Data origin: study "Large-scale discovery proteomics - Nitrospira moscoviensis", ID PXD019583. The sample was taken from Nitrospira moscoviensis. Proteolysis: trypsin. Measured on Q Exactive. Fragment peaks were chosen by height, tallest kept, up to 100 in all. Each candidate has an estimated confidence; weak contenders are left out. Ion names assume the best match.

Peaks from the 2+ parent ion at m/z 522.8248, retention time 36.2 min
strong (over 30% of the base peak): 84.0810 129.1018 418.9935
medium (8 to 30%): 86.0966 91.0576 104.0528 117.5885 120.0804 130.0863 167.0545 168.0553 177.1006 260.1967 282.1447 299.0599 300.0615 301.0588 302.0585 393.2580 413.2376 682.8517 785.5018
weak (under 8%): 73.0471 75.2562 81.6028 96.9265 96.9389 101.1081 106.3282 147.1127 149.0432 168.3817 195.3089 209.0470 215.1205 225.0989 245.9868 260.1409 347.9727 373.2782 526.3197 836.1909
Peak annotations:
y(1)	147.1127
y(2)	260.1967
y(3)	373.2782
y(7)	785.5018
y(7)²⁺	393.2580
b(2)	260.1409
y(1)-H2O	129.1018
y(1)-NH3	130.0863
a(1)	101.1081
imm. K-NH3	84.0810
imm. L/I	86.0966
imm. M	104.0528
First choice: KMPTTILLK (90%) or MKLVEAIIK (5%)
The fragments do not clearly separate these candidates.
Modified residues: none | Calculated mass: 1043.6413 Da | Precursor error: -6.0 ppm | Bonds covered: 4 of 8 | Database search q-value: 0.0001 | Protein: DNA-directed RNA polymerase subunit beta (rpoB, A0A0K2GAJ6) | Residues: 209-217 | Protein's organism: Nitrospira moscoviensis | Precursor neutral mass: 1043.635 Da